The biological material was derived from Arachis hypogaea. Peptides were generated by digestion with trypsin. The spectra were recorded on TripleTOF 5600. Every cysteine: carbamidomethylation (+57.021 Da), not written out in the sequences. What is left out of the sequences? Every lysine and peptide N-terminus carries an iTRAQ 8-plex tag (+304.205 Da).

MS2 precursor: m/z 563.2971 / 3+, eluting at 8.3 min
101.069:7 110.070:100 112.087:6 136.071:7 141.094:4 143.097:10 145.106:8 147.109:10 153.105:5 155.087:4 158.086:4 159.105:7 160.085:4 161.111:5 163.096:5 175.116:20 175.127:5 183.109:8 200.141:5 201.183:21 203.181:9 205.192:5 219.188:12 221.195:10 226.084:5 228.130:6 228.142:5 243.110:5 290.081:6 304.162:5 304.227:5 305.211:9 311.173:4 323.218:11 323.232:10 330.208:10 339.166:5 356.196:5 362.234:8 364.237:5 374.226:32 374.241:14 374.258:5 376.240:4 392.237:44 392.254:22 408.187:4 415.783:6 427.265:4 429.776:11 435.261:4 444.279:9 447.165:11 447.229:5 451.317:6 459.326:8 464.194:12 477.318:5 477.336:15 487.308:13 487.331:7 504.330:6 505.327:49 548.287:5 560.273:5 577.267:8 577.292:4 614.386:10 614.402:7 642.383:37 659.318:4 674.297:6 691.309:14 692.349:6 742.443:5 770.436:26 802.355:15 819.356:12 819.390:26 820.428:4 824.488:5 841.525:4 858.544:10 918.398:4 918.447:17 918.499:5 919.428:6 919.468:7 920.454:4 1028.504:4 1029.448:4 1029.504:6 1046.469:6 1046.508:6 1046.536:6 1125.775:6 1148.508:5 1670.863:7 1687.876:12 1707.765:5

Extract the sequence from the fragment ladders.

The precursor ion at m/z 563.2971 carries charge 3+, so its neutral mass is 1686.869 Da.

Reading the y ions from the C-terminus, with water plus a proton (19.018) as the start:
y1 175.116: +156.098 = R
y2 304.162: +129.046 = E
y3 464.194: +160.032 = C(+57.02)
y4 577.267: +113.073 = L/I
y5 691.309: +114.042 = N
y7 918.447: +227.138 = a gap, perhaps A + R, or L/I + N, or Q + V
y8 1046.508: +128.061 = Q
End of the y ladder to MH+: 641.37 = a stretch that the mass alone does not identify

The b ions, taken from the N-terminus, build up from a proton (1.007):
b2 505.327: +504.320 = a gap, perhaps L/I + S, or T + V, after taking off the terminal +304.21
b3 642.383: +137.056 = H
b4 770.436: +128.053 = Q

Combined: [gap 504.320]HQ[gap 227.138]NLCER. These steps give only the mass of each gap. L stands for leucine or isoleucine, which have the same mass.

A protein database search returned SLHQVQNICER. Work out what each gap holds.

504.320 = [iTRAQ8plex]-SL (calculated 504.321)
227.138 = VQ (calculated 227.127)
Calculated mass 1686.878 Da; observed 1686.869 Da.

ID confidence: almost certain, 99%
Explained peaks:
101.069,immonium Q
110.070,immonium H
112.087,immonium R-17
175.116,y1
304.162,y2
305.211,whole tag
435.261,b5^2+
447.165,y3-17
464.194,y3
477.336,a2
505.327,b2
577.267,y4
614.386,a3
642.383,b3
674.297,y5-17
691.309,y5
770.436,b4
802.355,y6-17
819.390,y6
918.447,y7
1028.504,y8-18
1046.508,y8
1687.876,precursor